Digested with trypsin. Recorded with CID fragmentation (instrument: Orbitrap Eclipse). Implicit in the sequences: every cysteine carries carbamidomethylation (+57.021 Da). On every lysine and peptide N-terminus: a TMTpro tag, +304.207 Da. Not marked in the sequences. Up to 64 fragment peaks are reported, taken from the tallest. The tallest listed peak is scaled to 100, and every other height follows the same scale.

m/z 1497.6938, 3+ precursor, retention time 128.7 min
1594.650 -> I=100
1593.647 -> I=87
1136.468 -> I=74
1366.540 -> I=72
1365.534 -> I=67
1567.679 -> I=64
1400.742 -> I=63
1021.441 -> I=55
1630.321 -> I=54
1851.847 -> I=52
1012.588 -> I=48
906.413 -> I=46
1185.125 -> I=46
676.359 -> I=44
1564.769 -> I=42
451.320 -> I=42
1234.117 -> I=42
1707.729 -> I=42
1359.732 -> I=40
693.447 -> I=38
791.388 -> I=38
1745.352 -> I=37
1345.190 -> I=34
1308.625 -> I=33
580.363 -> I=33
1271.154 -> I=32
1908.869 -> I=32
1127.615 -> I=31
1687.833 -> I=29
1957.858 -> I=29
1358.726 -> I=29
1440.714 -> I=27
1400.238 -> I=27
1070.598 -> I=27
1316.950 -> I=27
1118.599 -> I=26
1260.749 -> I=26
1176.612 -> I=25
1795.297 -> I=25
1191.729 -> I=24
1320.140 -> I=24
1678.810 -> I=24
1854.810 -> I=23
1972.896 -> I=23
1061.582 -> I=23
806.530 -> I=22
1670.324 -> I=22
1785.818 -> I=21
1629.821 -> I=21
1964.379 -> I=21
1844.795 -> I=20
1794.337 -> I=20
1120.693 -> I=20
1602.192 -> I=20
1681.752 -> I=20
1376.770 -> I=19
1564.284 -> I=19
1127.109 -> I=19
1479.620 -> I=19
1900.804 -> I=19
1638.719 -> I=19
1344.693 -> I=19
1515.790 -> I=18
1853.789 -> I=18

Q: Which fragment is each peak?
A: 451.320 = y1, 580.363 = y2, 693.447 = y3, 806.530 = y4, 1120.693 = y7, 1191.729 = y8, 1358.726 = y9, 1118.599 = y14(2+), 676.359 = b5, 791.388 = b6, 906.413 = b7, 1021.441 = b8, 1136.468 = b9, 1365.534 = b11, 1593.647 = b13, 1853.789 = b15, 1260.749 = y9-H3PO4, 1127.109 = y15-H3PO4(2+), 1400.742 = y20-H3PO4(2+), 1440.714 = y20-H2O(2+), 1127.615 = y15-H3PO4(2+) 13C, 1359.732 = y9 13C, 1366.540 = b11 13C, 1594.650 = b13 13C

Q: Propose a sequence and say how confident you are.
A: AAGGDDDDDNDIDLFGDDDDNTKDS(+79.97)ASNLLLEK
Match confidence: 98%
Also possible: nothing close